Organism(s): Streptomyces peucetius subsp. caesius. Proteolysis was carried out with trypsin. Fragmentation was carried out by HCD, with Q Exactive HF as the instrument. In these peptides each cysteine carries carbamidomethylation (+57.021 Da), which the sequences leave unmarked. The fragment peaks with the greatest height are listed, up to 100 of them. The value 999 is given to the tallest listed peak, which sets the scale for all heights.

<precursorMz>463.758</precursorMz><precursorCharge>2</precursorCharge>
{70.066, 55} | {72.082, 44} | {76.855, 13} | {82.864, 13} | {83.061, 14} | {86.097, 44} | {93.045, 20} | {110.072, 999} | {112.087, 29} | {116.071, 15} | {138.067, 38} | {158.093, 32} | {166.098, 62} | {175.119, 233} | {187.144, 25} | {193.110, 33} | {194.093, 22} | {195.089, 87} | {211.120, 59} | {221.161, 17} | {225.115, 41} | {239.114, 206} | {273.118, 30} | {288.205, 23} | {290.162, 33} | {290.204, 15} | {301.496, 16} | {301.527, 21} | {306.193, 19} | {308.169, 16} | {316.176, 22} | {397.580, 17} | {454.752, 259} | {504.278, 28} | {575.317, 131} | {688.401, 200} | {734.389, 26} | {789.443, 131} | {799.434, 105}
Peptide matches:
#1 HTIATLDR 0.99
PTMs: none | Chemical formula: C39H67N13O13 | Monoisotopic mass: 925.4981 Da | From protein: UDP-N-acetylglucosamine--N-acetylmuramyl-(pentapeptide) pyrophosphoryl-undecaprenol N-acetylglucosamine transferase (murG, A0ABY6I3R8) | Observed mass: 925.501 Da
Peak assignments: 86.097 is imm(L/I) | 110.072 is imm(H) | 112.087 is imm(R-NH3) | 158.093 is y1-NH3 | 175.119 is y1 | 211.120 is a2 | 239.114 is b2 | 273.118 is y2-NH3 | 454.752 is precursor-H2O²⁺ | 504.278 is y4 | 575.317 is y5 | 688.401 is y6 | 734.389 is b7-H2O | 789.443 is y7